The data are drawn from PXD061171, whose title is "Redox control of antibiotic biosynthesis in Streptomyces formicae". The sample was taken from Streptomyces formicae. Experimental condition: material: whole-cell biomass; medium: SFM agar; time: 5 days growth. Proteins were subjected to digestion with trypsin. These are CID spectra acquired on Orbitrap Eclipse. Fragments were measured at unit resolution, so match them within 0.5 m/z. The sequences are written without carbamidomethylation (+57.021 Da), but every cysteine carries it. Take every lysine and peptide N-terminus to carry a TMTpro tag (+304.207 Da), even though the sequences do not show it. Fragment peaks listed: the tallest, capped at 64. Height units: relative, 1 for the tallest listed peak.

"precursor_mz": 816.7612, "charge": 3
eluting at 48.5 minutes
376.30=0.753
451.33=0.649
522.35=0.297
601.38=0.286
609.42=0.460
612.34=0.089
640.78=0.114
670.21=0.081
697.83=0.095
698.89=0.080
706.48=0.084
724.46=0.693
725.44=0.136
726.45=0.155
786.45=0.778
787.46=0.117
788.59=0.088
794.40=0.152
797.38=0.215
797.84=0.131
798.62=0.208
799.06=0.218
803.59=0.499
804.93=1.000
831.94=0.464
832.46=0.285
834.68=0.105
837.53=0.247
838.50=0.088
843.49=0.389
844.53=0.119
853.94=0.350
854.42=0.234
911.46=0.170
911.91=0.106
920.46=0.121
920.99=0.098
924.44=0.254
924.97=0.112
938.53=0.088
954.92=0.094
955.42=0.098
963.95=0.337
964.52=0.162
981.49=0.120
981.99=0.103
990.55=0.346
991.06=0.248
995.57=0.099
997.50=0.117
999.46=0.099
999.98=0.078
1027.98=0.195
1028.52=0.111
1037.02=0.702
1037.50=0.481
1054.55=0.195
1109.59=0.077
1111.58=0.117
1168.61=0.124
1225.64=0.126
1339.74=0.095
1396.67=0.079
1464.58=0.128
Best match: APQGQGPGGGGGGGGGGTLDSAK (prob. 0.99)
Chemical formula: C89[13C]14H168N28[15N]4O36; Monoisotopic mass: 2447.2650 Da; Mass error: -1.3 ppm; Backbone bonds with an ion: 18 of 22; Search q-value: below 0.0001; From protein: Lipoprotein (KY5_7457, A0A291QM08); Observed mass: 2447.262 Da
Ion assignments:
  786.45 b5
  376.30 b1
  1037.02 y22^2+
  724.46 y4
  451.33 y1
  803.59 y17^2+
  831.94 y18^2+
  609.42 y3
  843.49 b6
  853.94 b19-18^2+
  990.55 b22-18^2+
  963.95 b21^2+
  522.35 y2
  601.38 b3
  924.44 y20^2+
  837.53 y5
  797.38 b18-18^2+
  1054.55 b9
  911.46 b20-18^2+
  726.45 y15^2+
  794.40 y17-18^2+
  725.44 y4 isotope
  1225.64 b12
  1168.61 b11
  920.46 b20^2+
  844.53 b6 isotope
  1111.58 b10
  997.50 b8
  787.46 b5 isotope
  640.78 y12^2+
  999.46 b22^2+
  995.57 y7
  697.83 y14^2+
  1339.74 b14
  612.34 y11^2+
  838.50 y5 isotope
  938.53 y6
  706.48 y4-18
  1396.67 b15
  1109.59 y9